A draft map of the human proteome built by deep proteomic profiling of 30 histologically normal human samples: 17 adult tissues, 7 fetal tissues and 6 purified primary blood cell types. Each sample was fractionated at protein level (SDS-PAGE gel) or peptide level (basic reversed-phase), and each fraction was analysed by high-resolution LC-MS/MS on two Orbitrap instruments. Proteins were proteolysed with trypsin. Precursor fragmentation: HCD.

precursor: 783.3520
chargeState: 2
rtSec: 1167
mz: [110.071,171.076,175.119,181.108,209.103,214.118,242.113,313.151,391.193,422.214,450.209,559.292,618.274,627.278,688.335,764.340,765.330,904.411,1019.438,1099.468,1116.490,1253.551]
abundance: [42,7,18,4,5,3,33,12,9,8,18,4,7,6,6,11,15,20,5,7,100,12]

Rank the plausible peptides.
{"[+42.0106]-GAAAHPDSEEQQQR": 0.99}

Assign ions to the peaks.
110.071 -> imm H, 171.076 -> b2, 175.119 -> y1, 181.108 -> internal AH-CO, 209.103 -> internal AH, 214.118 -> a3, 242.113 -> b3, 313.151 -> b4, 422.214 -> a5, 450.209 -> b5, 559.292 -> y4, 618.274 -> y10-H2O^2, 627.278 -> y10^2, 688.335 -> y5, 904.411 -> y7, 1019.438 -> y8, 1099.468 -> y9-NH3, 1116.490 -> y9, 1253.551 -> y10

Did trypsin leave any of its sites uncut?
Zero.